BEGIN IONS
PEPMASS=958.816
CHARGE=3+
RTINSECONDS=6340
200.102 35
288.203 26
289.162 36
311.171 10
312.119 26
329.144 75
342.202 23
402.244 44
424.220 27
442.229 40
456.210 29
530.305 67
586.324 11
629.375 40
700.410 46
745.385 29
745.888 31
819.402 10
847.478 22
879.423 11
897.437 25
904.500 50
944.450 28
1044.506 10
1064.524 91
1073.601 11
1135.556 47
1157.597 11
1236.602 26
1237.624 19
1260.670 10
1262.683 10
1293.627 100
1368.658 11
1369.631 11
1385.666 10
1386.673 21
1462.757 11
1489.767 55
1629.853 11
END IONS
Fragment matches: 200.102 = b2, 289.162 = y2, 311.171 = internal NPV, 312.119 = b3-NH3, 329.144 = b3, 342.202 = y6-NH3(2+), 402.244 = y3, 424.220 = b4-H2O, 442.229 = b4, 456.210 = internal PASAE, 530.305 = y4, 629.375 = y5, 700.410 = y6, 745.385 = y14(2+), 745.888 = y14(2+) iso1, 847.478 = y7, 879.423 = b9-H2O, 897.437 = b9, 904.500 = y8, 1044.506 = b10, 1064.524 = y9, 1135.556 = y10, 1157.597 = b11, 1236.602 = y11, 1293.627 = y12, 1368.658 = b13-NH3, 1385.666 = b13, 1489.767 = y14
Candidates:
#1 QAELPASAEFINNPVGTAC[Carbamidomethyl]GFAVQLNR - 0.99
Modified residues: carbamidomethylation on C19
Calculated mass: 2873.4130 Da
Share of listed intensity explained: 85%
Bond coverage: 18 of 26
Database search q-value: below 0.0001
Species: Escherichia coli
Measured neutral mass: 2873.426 Da
Residues the ladder does not order: Q1-A2, P5-E9, P14-V15, N26-R27

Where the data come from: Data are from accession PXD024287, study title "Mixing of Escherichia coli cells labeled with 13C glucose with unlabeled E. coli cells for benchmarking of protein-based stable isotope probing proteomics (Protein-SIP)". Species of origin: Escherichia coli. Sample conditions: strain: K-12; material: cell pellet; medium: M9 minimal medium with glucose. Digestion of the proteins employed trypsin. The measurements used Q Exactive Plus as the mass spectrometer and HCD for fragmentation.